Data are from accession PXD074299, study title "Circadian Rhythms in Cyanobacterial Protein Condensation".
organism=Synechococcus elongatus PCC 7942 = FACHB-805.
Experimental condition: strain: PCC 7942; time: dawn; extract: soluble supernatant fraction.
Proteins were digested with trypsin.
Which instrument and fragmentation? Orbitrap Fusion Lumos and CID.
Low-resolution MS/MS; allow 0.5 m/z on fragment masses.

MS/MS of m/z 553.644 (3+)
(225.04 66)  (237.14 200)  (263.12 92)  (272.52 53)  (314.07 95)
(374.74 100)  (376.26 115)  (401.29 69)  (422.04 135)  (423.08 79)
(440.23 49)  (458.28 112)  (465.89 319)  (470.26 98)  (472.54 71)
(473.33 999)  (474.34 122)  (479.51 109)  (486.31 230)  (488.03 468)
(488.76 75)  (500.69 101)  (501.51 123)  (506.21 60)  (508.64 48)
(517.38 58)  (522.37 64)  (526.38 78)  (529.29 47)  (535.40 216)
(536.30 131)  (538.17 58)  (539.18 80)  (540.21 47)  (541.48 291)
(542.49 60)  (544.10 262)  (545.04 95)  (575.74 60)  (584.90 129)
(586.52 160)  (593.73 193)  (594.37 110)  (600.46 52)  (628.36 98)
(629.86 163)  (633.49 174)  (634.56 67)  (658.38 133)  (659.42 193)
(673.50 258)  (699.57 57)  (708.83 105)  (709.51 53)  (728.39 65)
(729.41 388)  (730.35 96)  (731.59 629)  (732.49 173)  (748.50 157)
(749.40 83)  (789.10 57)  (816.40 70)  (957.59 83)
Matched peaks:
y1 376.26
y2 473.33
y2^2+ 237.14
y4 659.42
y7^2+ 465.89
y8^2+ 501.51
y10^2+ 586.52
y11^2+ 629.86
y12^2+ 673.50
y13^2+ 708.83
b3 314.07
b4 401.29
b7 658.38
b8 729.41
b9 816.40
b11^2+ 500.69
b13^2+ 593.73
y3-H2O 526.38
b2-H2O 225.04
b5-H2O 470.26
b13-H2O^2+ 584.90
b14-H2O^2+ 633.49
y2 isotope 474.34
b8 isotope 730.35
Match: (+42.01)-TVASSAVASALDAPK(+229.16) (0.99)
Elemental formula: C69[13C]4H124N17[15N]O25
Theoretical neutral mass: 1657.9090 Da
Bonds covered: 10 of 14
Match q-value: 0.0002
Taxon: Synechococcus elongatus
Neutral mass: 1657.910 Da